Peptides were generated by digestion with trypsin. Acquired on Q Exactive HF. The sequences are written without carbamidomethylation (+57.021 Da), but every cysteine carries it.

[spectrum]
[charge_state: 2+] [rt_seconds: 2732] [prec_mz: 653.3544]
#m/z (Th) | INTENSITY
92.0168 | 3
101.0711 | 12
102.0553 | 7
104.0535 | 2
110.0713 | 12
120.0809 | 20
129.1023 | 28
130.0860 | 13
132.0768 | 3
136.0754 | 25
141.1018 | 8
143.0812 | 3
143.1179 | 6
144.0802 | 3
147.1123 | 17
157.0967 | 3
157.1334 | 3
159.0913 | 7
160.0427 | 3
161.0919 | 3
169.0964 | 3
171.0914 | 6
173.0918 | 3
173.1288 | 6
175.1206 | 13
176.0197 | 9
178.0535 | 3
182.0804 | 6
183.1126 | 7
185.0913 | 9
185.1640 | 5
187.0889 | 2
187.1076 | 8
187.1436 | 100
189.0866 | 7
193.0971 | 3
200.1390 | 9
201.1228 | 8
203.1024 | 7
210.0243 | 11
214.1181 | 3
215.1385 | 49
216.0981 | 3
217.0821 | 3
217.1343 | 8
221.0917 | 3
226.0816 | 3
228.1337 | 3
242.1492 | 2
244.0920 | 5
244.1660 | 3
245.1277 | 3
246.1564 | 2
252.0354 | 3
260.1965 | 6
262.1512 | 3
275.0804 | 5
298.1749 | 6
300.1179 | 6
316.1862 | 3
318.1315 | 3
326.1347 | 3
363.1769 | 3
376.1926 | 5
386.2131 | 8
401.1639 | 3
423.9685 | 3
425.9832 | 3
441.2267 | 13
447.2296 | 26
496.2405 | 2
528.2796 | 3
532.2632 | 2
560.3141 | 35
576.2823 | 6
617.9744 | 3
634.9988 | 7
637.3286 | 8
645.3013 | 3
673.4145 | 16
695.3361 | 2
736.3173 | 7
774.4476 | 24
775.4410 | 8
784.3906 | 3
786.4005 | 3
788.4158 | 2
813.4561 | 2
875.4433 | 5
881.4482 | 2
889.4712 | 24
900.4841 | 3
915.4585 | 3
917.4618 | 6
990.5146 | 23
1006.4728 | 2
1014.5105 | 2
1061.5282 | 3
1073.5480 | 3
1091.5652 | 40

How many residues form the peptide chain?
The peptide is 12 residues long.

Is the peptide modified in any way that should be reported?
No, there is none to report.

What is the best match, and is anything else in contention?
TLTTDTIIANSR
Match probability: 0.99

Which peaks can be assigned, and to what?
175.1206: y(1)
185.0913: int(TT-H2O)
187.1436: a(2)
189.0866: int(TD-CO)
203.1024: int(TT)
215.1385: b(2)
217.0821: int(TD)
245.1277: y(2)-NH3
262.1512: y(2)
298.1749: b(3)-H2O
300.1179: int(TTD-H2O)
316.1862: b(3)
318.1315: int(TTD)
376.1926: y(3)
447.2296: y(4)
532.2632: b(5)
560.3141: y(5)
774.4476: y(7)
889.4712: y(8)
990.5146: y(9)
1073.5480: y(10)-H2O
1091.5652: y(10)